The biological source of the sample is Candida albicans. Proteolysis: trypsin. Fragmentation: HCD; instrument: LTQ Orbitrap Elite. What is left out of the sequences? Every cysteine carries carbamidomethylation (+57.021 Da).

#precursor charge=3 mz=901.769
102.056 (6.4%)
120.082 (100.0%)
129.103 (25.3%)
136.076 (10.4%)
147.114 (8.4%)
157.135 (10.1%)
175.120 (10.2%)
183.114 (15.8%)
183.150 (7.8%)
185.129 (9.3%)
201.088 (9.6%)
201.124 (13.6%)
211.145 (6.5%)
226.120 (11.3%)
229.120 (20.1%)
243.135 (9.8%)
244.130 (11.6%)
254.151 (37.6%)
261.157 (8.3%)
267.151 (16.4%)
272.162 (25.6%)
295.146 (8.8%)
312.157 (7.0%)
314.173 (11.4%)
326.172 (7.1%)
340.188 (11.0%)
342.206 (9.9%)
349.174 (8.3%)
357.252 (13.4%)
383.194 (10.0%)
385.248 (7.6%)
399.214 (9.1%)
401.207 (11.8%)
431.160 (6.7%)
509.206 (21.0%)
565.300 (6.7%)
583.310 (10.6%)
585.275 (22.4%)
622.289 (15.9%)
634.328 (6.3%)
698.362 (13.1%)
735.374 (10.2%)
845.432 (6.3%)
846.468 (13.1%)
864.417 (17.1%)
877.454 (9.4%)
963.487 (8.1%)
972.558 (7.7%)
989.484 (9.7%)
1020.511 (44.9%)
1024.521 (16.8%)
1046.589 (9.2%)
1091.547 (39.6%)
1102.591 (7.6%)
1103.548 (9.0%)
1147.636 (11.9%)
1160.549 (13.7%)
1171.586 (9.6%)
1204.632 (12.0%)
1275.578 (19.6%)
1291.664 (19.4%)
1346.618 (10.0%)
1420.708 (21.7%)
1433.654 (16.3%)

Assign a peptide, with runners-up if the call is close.
FFDKPLEFFVSAN[Deamidated]GNSGFLGEHSR
Assignment confidence: 99%
Could also be: n/a

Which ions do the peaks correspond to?
120.082 is imm F; 585.275 is y(5); 1275.578 is y(12); 1024.521 is b(8); 267.151 is a(2); 1433.654 is y(14); 1160.549 is y(11); 698.362 is y(6); 340.188 is internal PLE; 175.120 is y(1); 1346.618 is y(13); 989.484 is y(9); 1171.586 is b(9); 877.454 is b(7); 399.214 is y(3); 295.146 is b(2); 102.056 is imm E; 634.328 is internal PLEFF; 845.432 is y(7)

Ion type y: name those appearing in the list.
y1, y3, y5, y6, y7, y9, y11, y12, y13 and y14.

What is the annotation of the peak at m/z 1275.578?
mz=1275.578; ion=y(12); description=the last 12 residues (NGNSGFLGEHSR), charge 1+

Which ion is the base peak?
For m/z 120.082, the assignment is imm F: the immonium ion of phenylalanine.